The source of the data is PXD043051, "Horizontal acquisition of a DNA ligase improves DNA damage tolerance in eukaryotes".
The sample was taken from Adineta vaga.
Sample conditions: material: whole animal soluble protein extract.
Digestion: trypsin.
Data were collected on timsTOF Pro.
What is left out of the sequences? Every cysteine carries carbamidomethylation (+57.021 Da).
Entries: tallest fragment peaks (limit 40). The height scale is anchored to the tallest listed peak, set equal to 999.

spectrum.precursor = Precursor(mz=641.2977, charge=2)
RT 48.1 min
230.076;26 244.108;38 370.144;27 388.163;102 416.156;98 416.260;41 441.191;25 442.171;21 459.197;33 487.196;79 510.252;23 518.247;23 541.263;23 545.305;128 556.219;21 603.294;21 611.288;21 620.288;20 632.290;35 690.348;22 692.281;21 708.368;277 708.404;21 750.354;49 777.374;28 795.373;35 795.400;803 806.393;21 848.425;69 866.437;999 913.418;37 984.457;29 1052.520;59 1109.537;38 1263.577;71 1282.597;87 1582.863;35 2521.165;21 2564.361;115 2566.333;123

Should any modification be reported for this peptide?
No reportable modification.

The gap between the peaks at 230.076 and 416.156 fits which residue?
The gap equals 186.080 and corresponds to tryptophan (W), which has a residue mass of 186.079.

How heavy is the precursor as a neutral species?
Computed: 1280.581 Da. Method: (m/z − 1.00728) × 2.

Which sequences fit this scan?
- DGGWASYELQR (prob. 99%)

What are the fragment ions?
416.260  y3 +LQR
545.305  y4 +E
708.368  y5 +Y
795.400  y6 +S
866.437  y7 +A
1052.520  y8 +W
1109.537  y9 +G
230.076  b3 +DGG
416.156  b4 +W
487.196  b5 +A
848.425  y7-H2O
518.247  y8-NH3 2+
556.219  b6-H2O
388.163  a4
459.197  a5
632.290  prec-H2O 2+
244.108  int(GW)

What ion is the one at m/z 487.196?
m/z: 487.196 | Ion: b5 | Description: the first 5 residues (DGGWA), charge 1+

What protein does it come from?
Terpene cyclase/mutase family member (OKA104_LOCUS18401, A0A813W863, Adineta steineri), residues 496 to 506; number of other genes with the same peptide: 5.

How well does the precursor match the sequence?
A theoretical m/z of 641.2966 puts the error at +1.8 ppm.

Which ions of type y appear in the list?
y3, y4, y5, y6, y7, y8 and y9.